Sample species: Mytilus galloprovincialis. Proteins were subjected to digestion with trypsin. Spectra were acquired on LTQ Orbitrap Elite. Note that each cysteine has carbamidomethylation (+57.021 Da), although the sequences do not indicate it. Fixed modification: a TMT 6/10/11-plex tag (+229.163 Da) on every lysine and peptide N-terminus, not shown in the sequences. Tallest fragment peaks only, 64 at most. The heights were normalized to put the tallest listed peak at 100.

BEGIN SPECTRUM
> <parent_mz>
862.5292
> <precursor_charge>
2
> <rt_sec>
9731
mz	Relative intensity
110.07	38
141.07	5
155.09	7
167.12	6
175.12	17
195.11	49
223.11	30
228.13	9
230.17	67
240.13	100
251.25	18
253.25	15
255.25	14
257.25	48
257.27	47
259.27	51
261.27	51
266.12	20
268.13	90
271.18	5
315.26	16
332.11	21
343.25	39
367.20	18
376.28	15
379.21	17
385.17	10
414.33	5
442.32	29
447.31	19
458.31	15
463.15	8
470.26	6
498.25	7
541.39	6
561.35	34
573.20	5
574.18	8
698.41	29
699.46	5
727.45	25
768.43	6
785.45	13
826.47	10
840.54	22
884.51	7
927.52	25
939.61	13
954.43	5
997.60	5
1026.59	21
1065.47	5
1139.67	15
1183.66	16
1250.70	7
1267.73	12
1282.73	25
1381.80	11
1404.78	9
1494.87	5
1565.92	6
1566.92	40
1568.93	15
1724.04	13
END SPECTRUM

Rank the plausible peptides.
{"LVVGELVPTEGIIR": "99%"}

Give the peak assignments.
175.12 y1, 230.17 intact tag, 271.18 y2-NH3, 315.26 a1, 343.25 b1, 385.17 int PTEG, 414.33 a2, 442.32 b2, 458.31 y4, 498.25 int PTEGI, 541.39 b3, 699.46 a5, 727.45 b5, 768.43 y7-NH3, 785.45 y7, 840.54 b6, 884.51 y8, 939.61 b7, 997.60 y9, 1183.66 y11, 1282.73 y12, 1381.80 y13, 1724.04 precursor

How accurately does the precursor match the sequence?
The computed m/z is 862.5296; the error is therefore -0.5 ppm.

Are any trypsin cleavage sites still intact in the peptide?
No.

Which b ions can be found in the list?
b1, b2, b3, b5, b6 and b7.